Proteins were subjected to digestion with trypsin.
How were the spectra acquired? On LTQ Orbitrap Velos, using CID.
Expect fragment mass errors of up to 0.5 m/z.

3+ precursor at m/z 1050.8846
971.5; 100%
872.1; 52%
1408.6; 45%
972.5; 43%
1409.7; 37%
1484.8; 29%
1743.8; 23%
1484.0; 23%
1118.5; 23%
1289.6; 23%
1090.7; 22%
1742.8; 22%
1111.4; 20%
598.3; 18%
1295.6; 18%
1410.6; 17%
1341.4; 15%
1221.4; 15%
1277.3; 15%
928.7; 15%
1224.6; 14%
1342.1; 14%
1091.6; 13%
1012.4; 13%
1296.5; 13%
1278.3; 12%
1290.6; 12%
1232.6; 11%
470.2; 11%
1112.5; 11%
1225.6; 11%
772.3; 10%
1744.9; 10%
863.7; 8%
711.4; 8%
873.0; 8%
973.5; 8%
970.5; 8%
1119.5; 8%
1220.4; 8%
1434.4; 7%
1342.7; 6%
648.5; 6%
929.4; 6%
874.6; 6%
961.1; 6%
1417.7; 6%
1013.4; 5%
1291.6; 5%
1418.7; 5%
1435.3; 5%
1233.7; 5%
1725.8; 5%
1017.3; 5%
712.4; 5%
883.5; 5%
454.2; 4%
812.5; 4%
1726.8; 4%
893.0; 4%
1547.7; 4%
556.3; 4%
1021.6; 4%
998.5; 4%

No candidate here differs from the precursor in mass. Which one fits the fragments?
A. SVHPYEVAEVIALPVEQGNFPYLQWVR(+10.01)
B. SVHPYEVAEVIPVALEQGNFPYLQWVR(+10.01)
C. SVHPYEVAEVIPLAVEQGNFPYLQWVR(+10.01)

A, namely SVHPYEVAEVIALPVEQGNFPYLQWVR(+10.01). Matching the b and y ions to the spectrum gives 28 for A, 22 for B and 22 for C.

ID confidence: confident
Assigned peaks:
971.5,y(7)
872.1,y(14)^2+
1408.6,b(13)
972.5,y(7) 13C
1409.7,b(13) 13C
1743.8,y(14) 13C
1484.0,b(26)^2+
1118.5,y(8)
1289.6,y(10)
1090.7,b(20)^2+
1742.8,y(14)
1111.4,b(10)
598.3,y(4)
1295.6,b(12)
1341.4,b(24)^2+
1277.3,b(23)^2+
928.7,y(15)^2+
1224.6,b(11)
1012.4,b(9)
1296.5,b(12) 13C
1290.6,y(10) 13C
1232.6,y(9)
470.2,y(3)
1112.5,b(10) 13C
1225.6,b(11) 13C
711.4,y(5)
1119.5,y(8) 13C
1220.4,b(22)^2+
1434.4,b(25)^2+
648.5,b(12)^2+
1417.7,y(11)
1013.4,b(9) 13C
1418.7,y(11) 13C
1233.7,y(9) 13C
1725.8,y(14)-17
712.4,y(5) 13C
883.5,b(8)
812.5,b(7)
1726.8,y(14)-17 13C